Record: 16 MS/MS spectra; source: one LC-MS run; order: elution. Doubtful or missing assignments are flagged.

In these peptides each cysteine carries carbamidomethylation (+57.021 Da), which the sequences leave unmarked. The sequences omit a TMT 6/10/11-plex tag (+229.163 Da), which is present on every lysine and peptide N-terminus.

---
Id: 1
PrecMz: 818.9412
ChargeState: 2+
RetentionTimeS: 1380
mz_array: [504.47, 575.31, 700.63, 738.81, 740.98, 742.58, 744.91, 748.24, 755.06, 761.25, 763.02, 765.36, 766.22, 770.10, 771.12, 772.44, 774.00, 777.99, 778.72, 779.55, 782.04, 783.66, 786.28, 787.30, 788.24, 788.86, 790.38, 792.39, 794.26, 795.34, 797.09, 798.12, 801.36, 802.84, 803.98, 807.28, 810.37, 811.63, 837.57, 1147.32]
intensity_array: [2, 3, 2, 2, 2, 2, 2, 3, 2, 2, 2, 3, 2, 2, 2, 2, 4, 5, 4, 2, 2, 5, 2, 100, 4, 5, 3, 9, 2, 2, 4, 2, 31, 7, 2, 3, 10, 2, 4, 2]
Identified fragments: 575.31: y3
Proposed peptide: NM(+15.99)SQEQVAQK (probable)
Modified residues: oxidation on M2
Precursor mass error: +1.4 ppm
Taxon: Homo sapiens

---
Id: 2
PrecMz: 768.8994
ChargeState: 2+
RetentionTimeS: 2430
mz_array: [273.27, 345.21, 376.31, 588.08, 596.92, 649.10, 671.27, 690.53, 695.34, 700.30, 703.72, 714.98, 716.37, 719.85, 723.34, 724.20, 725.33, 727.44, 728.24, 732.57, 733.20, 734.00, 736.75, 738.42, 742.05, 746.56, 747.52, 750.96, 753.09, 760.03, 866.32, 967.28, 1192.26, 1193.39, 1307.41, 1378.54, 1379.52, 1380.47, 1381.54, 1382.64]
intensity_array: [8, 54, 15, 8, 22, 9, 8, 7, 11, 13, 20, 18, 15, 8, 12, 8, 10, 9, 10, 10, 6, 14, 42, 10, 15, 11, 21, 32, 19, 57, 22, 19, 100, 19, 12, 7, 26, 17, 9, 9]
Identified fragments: 376.31: y1, 649.10: y3, 866.32: y5, 967.28: y6, 1192.26: y8, 596.92: y8++, 345.21: b1, 671.27: b4, 728.24: b5, 700.30: a5, 760.03: p-H2O++, 1193.39: y8 isotope
Proposed peptide: DPQTGCCLK (confident)
Modified residues: only the fixed ones
Precursor mass error: +0.0 ppm
Taxon: Homo sapiens

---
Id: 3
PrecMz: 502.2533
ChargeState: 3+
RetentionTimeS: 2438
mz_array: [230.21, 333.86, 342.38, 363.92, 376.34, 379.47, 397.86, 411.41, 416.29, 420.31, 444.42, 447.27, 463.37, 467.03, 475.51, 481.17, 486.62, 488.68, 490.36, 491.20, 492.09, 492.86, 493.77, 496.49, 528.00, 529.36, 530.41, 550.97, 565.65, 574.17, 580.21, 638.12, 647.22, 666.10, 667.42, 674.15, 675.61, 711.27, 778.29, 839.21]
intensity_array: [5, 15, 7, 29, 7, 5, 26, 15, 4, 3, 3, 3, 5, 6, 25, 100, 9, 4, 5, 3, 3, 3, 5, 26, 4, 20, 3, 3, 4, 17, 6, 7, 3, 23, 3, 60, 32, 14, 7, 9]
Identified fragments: 580.21: y4, 711.27: y5, 839.21: y6, 420.31: y6++, 488.68: y7++, 363.92: y8+++, 416.29: b2, 529.36: b3, 333.86: b4++, 397.86: b5++, 463.37: b6++, 528.00: b7++, 666.10: b9++, 496.49: p-H2O+++, 530.41: b3 isotope
Proposed peptide: VSIHQMEM(+15.99)ER (confident)
Modified residues: oxidation on M8
Precursor mass error: +0.3 ppm
Taxon: Homo sapiens

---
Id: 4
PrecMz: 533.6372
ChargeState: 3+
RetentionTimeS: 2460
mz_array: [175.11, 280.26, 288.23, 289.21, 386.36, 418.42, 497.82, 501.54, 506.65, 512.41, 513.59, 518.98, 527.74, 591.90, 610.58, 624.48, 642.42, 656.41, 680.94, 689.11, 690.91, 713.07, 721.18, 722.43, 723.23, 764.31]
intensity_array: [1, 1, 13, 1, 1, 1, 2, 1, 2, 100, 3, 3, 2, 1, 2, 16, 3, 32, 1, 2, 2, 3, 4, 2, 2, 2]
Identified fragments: 288.23: y2, 656.41: b7++, 713.07: b8++
Proposed peptide: KM(+15.99)TPSYEIR (confident)
Modified residues: oxidation on M2
Precursor mass error: -0.4 ppm
Taxon: Homo sapiens

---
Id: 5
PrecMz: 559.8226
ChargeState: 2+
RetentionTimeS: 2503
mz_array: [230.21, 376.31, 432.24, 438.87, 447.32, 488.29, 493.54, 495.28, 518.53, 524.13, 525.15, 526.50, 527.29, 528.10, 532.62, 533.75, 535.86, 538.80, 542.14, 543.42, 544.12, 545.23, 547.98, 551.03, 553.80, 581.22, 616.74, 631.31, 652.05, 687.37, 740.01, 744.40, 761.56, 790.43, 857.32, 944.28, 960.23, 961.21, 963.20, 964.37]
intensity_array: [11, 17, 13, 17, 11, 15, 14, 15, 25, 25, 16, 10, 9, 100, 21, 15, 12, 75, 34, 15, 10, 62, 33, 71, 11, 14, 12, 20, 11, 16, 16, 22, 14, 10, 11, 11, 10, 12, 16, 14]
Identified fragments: 488.29: y4, 631.31: b4, 744.40: b5, 857.32: b6, 551.03: p-H2O++
Proposed peptide: SANELLSR (probable)
Modified residues: only the fixed ones
Precursor mass error: +1.1 ppm
Taxon: Homo sapiens

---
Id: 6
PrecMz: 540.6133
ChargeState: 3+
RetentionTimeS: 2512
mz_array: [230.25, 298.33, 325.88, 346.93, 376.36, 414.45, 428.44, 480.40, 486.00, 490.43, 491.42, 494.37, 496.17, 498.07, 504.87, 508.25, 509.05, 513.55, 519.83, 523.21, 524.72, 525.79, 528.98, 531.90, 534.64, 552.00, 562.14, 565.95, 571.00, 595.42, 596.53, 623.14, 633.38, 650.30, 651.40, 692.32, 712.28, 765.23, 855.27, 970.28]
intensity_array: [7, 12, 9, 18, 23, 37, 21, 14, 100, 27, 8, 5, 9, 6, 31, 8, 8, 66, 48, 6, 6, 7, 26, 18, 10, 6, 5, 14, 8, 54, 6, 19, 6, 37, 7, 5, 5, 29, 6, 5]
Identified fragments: 376.36: y1, 490.43: y2, 650.30: y3, 325.88: y3++, 513.55: y6++, 571.00: y7++, 480.40: b2, 595.42: b3, 298.33: b3++, 692.32: b4, 346.93: b4++, 428.44: b5++, 486.00: b6++, 565.95: b7++, 623.14: b8++, 633.38: y3-NH3, 534.64: p-H2O+++, 491.42: y2 isotope, 596.53: b3 isotope, 651.40: y3 isotope
Proposed peptide: IHDPYDCNK (confident)
Modified residues: only the fixed ones
Precursor mass error: +0.1 ppm
Taxon: Homo sapiens

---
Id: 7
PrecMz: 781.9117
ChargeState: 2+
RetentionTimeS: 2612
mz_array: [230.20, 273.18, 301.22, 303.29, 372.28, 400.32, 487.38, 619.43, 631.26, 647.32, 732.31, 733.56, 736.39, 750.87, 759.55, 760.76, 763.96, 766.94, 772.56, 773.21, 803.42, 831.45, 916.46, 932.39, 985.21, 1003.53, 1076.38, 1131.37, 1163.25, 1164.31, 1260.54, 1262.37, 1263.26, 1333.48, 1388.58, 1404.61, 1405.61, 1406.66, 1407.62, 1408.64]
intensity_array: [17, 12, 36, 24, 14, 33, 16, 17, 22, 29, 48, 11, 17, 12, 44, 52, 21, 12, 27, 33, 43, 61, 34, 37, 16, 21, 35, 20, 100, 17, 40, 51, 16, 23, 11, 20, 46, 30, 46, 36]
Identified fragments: 303.29: y3, 631.26: y6, 732.31: y7, 803.42: y8, 916.46: y9, 1076.38: y10, 301.22: b1, 400.32: b2, 487.38: b3, 647.32: b4, 831.45: b6, 932.39: b7, 1003.53: b8, 1260.54: b10, 1388.58: b12, 273.18: a1, 372.28: a2, 619.43: a4, 773.21: p-H2O++
Proposed peptide: AVSCLATAQEGAR (confident)
Modified residues: only the fixed ones
Precursor mass error: +0.2 ppm
Taxon: Homo sapiens

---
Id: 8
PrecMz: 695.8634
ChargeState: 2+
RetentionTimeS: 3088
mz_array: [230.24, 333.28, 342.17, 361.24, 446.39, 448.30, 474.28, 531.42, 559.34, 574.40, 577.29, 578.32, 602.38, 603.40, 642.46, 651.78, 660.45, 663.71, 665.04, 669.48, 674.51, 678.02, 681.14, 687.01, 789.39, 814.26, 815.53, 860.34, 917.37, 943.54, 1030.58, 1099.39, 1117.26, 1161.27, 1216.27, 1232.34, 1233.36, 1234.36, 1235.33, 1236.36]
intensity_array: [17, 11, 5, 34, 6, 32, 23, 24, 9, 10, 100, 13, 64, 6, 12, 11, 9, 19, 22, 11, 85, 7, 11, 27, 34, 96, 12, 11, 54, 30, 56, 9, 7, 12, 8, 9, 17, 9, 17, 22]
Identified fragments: 448.30: y4, 577.29: y5, 789.39: y7, 860.34: y8, 917.37: y9, 1030.58: y10, 474.28: b2, 531.42: b3, 602.38: b4, 943.54: b7, 559.34: y5-H2O, 333.28: a1, 446.39: a2, 574.40: a4, 361.24: y3 or b1, 687.01: p-H2O++, 578.32: y5 isotope, 603.40: b4 isotope
Proposed peptide: MLGAPDESSVR (confident)
Modified residues: only the fixed ones
Precursor mass error: -0.2 ppm
Taxon: Homo sapiens

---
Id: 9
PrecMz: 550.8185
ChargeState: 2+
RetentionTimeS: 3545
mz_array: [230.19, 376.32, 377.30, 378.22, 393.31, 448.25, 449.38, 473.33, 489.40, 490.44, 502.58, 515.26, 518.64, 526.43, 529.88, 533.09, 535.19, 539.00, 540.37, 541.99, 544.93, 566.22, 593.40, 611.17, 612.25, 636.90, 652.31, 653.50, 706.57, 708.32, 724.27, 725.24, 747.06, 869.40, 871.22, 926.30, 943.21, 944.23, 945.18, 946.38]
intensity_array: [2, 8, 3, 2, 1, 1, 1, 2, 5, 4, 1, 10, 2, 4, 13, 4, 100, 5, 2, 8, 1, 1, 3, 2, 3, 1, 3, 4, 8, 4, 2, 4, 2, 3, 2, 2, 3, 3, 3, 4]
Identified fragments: 708.32: y6, 593.40: b3, 706.57: b4, 869.40: b5, 541.99: p-H2O++
Proposed peptide: YSIIYGR (probable)
Modified residues: only the fixed ones
Precursor mass error: -0.4 ppm
Taxon: Homo sapiens

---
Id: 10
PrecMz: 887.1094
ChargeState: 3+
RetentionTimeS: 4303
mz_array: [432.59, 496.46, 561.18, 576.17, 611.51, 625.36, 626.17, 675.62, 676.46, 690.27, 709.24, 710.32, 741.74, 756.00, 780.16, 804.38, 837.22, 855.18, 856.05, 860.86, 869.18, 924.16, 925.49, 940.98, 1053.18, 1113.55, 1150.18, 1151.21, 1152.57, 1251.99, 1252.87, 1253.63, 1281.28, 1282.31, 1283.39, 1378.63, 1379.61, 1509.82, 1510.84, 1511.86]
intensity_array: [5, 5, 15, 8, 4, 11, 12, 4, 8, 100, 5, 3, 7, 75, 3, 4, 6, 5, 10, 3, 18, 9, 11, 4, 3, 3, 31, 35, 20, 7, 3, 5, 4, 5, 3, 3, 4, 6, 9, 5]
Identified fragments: 709.24: y6, 780.16: y7, 837.22: y8, 924.16: y9, 1053.18: y10, 1150.18: y11, 576.17: y11++, 1281.28: y12, 496.46: b4++, 561.18: b5++, 625.36: b6++, 1378.63: b7, 690.27: b7++, 1509.82: b8
Proposed peptide: KIYQEEEMPESGAGSEFNR (confident)
Modified residues: only the fixed ones
Precursor mass error: +2.3 ppm
Taxon: Homo sapiens

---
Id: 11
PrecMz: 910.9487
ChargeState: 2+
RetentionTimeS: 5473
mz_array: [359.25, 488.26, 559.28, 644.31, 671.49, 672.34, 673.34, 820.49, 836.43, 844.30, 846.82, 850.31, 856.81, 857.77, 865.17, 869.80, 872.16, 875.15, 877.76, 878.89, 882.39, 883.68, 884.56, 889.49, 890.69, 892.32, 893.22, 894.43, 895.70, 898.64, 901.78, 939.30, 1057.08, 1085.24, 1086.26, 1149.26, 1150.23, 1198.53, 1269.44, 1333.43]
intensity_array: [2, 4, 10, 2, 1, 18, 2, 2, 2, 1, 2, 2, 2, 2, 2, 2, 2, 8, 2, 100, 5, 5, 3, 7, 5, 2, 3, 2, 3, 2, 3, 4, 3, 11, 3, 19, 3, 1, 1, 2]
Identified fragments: 939.30: y7, 488.26: b2, 559.28: b3, 672.34: b4, 882.39: b6, 644.31: a4, 673.34: b4 isotope
Proposed peptide: EEAIPLPCM(+15.99)CVTR (probable)
Modified residues: oxidation on M9
Precursor mass error: -0.3 ppm
Taxon: Homo sapiens

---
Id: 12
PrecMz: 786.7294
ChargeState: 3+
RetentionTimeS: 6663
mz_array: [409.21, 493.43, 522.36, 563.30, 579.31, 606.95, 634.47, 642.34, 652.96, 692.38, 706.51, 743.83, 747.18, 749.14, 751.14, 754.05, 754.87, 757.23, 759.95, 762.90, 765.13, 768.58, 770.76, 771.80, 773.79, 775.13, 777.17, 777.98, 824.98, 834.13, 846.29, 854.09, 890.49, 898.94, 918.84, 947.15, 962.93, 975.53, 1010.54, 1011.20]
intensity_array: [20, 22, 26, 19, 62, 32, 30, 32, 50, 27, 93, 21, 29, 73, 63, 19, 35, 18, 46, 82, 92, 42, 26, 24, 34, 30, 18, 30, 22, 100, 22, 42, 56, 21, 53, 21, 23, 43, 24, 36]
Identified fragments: 563.30: y4, 747.18: y6, 834.13: y7, 947.15: y8, 493.43: b6++, 606.95: b9++, 642.34: b10++, 706.51: b11++, 762.90: b12++, 898.94: b15++, 962.93: b16++
Proposed peptide: SHLEECLGGAQISLAEVCR (confident)
Modified residues: only the fixed ones
Precursor mass error: -0.3 ppm
Taxon: Homo sapiens

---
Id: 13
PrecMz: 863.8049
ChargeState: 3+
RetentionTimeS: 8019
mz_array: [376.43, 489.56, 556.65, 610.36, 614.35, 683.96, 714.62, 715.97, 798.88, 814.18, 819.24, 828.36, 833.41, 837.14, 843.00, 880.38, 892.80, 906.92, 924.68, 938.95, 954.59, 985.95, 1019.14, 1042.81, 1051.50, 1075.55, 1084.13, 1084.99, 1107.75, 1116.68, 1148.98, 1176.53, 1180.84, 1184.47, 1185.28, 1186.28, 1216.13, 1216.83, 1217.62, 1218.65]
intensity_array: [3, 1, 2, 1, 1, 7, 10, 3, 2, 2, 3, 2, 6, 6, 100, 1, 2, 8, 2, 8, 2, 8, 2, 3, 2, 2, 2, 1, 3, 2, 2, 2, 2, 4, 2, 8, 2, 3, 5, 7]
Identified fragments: 376.43: y1, 714.62: y4, 985.95: y12++, 938.95: b11++
Proposed peptide: EM(+15.99)NPNYTEFKFPQIK (confident)
Modified residues: oxidation on M2
Precursor mass error: +0.4 ppm

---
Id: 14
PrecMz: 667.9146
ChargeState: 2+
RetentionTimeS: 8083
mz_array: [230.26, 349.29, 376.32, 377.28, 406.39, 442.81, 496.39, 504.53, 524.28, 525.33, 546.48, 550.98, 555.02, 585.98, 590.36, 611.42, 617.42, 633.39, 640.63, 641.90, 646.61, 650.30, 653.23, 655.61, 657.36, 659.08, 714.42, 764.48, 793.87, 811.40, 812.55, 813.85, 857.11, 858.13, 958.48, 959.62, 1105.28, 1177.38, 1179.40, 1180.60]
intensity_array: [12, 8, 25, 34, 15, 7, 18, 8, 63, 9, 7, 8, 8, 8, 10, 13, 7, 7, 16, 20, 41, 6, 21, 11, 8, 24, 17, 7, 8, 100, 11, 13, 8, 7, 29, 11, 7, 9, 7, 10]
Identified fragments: 376.32: y1, 504.53: y2, 617.42: y3, 714.42: y4, 811.40: y5, 406.39: y5++, 958.48: y6, 377.28: b1, 524.28: b2, 349.29: a1, 496.39: a2, 659.08: p-H2O++, 525.33: b2 isotope, 812.55: y5 isotope
Proposed peptide: FFPPLQK (confident)
Modified residues: only the fixed ones
Precursor mass error: -1.3 ppm
Taxon: Homo sapiens

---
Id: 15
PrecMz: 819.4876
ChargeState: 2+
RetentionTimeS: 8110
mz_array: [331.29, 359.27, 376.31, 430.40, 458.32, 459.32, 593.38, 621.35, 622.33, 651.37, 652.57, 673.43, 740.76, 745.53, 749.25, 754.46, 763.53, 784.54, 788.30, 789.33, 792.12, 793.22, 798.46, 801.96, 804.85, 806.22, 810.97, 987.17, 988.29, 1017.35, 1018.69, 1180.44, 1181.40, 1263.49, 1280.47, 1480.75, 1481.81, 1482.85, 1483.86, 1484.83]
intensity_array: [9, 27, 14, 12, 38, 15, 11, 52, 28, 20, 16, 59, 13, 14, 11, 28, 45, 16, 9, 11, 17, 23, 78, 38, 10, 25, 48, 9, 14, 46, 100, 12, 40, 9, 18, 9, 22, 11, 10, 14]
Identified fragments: 376.31: y1, 651.37: y3, 458.32: b2, 621.35: b3, 331.29: a1, 430.40: a2, 593.38: a3, 359.27: b1 or y1-NH3, 810.97: p-H2O++, 459.32: b2 isotope, 622.33: b3 isotope
Proposed peptide: EVYPVGIFQK (confident)
Modified residues: only the fixed ones
Precursor mass error: +0.7 ppm
Taxon: Homo sapiens

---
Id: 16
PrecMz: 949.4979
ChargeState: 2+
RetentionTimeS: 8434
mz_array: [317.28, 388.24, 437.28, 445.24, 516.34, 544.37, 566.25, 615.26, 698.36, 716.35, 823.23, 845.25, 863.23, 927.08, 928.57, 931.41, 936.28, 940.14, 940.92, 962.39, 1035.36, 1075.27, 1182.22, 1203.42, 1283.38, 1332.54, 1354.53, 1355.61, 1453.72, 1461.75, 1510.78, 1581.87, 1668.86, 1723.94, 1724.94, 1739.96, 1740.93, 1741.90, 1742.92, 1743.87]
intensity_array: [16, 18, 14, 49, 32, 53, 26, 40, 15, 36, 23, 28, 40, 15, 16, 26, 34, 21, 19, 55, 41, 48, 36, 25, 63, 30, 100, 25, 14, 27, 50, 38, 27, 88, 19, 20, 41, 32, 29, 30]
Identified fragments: 437.28: y3, 566.25: y4, 823.23: y6, 936.28: y7, 1035.36: y8, 1182.22: y9, 1283.38: y10, 1354.53: y11, 1453.72: y12, 1510.78: y13, 1581.87: y14, 317.28: b1, 388.24: b2, 445.24: b3, 544.37: b4, 615.26: b5, 716.35: b6, 863.23: b7, 962.39: b8, 1075.27: b9, 1203.42: b10, 1332.54: b11, 1461.75: b12, 1723.94: b14, 698.36: b6-H2O, 845.25: b7-H2O, 940.14: p-H2O++, 1355.61: y11 isotope, 1724.94: b14 isotope
Proposed peptide: SAGVATFVIQEEFDR (possible); alternatively SAGVATFVLQEEFDR (possible)
The sequence fits with Ile and with Leu.

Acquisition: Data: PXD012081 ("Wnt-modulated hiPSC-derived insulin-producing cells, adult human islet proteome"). The sample was obtained from Homo sapiens. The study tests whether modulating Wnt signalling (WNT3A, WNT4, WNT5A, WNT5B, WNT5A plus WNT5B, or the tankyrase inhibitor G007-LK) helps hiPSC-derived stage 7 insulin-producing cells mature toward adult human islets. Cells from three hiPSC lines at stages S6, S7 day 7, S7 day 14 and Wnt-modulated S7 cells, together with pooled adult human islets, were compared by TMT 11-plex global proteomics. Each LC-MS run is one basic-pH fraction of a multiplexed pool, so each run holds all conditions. Experimental condition: run type: fraction series; material: hiPSC-derived pancreatic endocrine cells and adult pancreatic islets (mixed in TMT pool); extract: basic pH reversed-phase peptide fraction. Digested with trypsin. Fragmentation was carried out by CID, with Orbitrap Fusion as the instrument. Fragment tolerance: 0.5 m/z.